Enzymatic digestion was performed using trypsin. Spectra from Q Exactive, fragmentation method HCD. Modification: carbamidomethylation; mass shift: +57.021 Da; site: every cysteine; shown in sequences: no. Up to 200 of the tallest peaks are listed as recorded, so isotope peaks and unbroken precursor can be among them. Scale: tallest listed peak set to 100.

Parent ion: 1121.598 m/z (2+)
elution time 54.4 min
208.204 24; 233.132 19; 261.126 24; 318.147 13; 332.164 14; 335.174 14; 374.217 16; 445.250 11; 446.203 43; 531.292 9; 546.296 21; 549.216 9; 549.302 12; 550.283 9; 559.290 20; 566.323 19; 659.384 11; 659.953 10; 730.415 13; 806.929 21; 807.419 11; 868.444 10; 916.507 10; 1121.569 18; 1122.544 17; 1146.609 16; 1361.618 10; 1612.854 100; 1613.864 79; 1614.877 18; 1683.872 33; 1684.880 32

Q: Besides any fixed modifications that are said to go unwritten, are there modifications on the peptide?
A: Yes. Modification(s): oxidation on M1.

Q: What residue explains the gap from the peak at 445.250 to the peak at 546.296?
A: That is a gap of 101.046, so it matches threonine (T) (residue mass 101.048).

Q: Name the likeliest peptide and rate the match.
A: M[Oxidation]LGQIAPLQQTESVALTAAAGR [0.99]

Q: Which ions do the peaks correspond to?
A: a2 at 233.132 | b2 at 261.126 | b3 at 318.147 | y4 at 374.217 | y5 at 445.250 | b4 at 446.203 | a5 at 531.292 | y6 at 546.296 | b5 at 559.290 | b6-CH4SO at 566.323 | y7 at 659.384 | y8 at 730.415 | y16++ at 806.929 | y10 at 916.507 | y12 at 1146.609 | y16 at 1612.854 | y16 13C at 1613.864 | y16 13C2 at 1614.877 | y17 at 1683.872 | y17 13C at 1684.880

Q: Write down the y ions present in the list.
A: y4, y5, y6, y7, y8, y10, y12, y16 and y17.